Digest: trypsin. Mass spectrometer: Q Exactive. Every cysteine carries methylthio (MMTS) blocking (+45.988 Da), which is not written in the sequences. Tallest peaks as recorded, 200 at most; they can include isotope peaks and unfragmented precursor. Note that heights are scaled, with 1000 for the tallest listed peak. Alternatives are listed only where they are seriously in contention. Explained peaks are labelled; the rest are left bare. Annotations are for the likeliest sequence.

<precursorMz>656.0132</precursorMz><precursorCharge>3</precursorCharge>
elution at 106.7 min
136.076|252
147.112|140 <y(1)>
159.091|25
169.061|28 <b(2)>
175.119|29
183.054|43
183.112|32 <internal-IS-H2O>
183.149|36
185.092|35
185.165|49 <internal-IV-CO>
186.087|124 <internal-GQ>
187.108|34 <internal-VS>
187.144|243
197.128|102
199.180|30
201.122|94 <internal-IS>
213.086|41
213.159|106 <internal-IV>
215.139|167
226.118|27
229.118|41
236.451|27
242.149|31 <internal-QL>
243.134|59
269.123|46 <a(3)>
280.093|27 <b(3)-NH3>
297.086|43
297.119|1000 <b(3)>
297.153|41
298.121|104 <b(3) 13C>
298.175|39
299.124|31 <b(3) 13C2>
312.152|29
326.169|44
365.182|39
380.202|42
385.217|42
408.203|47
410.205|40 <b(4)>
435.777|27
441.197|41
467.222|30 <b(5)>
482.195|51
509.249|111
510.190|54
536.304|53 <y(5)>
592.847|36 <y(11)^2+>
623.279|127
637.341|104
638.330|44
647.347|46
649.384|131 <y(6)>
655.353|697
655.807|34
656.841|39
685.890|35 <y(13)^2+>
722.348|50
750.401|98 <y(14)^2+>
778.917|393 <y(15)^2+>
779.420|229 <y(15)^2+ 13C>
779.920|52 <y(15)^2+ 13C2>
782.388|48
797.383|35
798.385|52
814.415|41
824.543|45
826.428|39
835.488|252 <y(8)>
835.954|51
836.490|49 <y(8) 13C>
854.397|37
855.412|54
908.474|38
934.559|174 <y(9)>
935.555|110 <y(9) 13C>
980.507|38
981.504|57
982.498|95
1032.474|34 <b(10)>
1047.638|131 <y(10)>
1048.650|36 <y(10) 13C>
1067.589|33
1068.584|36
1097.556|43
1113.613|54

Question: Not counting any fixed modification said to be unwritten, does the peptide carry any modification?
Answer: Yes, the peptide carries cyclisation to pyroglutamate on the N-terminus.

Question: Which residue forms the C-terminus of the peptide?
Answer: That is lysine (K).

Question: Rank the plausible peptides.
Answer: {"[Gln->pyro-Glu]-QGQLGEDAHIVSVISSSKK": 0.99}

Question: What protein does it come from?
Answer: Phosphoribosylglycinamide formyltransferase (ADE8, P04161), residues 24 to 42.

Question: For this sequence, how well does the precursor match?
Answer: Computed m/z 656.0128, giving +0.5 ppm error.

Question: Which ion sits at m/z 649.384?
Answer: Ion y(6) is the peak at m/z 649.384: the last 6 residues (ISSSKK), charge 1+.

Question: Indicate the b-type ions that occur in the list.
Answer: b2, b3, b4, b5 and b10.